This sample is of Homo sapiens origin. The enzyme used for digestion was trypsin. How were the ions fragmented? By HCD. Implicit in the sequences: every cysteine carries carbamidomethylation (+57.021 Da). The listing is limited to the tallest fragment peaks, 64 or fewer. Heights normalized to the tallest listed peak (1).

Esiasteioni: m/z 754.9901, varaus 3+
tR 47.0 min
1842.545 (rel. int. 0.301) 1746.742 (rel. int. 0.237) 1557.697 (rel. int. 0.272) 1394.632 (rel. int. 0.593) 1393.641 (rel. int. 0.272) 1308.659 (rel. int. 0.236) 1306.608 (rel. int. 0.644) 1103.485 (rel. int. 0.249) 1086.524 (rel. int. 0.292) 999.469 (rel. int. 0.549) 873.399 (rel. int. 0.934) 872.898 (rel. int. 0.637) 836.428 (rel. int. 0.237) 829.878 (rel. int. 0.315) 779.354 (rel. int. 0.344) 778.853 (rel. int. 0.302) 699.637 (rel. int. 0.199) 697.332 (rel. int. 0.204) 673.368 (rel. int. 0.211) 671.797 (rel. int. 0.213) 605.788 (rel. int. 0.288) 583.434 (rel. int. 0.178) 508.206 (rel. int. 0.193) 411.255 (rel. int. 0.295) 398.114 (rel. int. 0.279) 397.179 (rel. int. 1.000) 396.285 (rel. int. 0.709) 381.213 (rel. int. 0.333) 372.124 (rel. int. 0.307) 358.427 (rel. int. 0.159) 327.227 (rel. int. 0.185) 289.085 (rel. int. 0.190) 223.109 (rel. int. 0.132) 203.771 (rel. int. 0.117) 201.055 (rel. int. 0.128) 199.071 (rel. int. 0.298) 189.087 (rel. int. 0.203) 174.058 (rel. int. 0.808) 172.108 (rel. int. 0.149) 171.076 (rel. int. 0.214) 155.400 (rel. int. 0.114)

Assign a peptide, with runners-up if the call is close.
{"[Acetyl]-MDTESTYSGYSYYSSHSKK": "99%"}

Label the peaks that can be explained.
673.368  y6
836.428  y7 +Y
1086.524  y9 +SY
1306.608  y11 +GY
1393.641  y12 +S
778.853  y13^2+ +Y
872.898  y15^2+ +ST
174.058  b1 +[Acetyl]-M
289.085  b2 +D
372.124  b3-H2O
779.354  y13^2+ 13C
873.399  y15^2+ 13C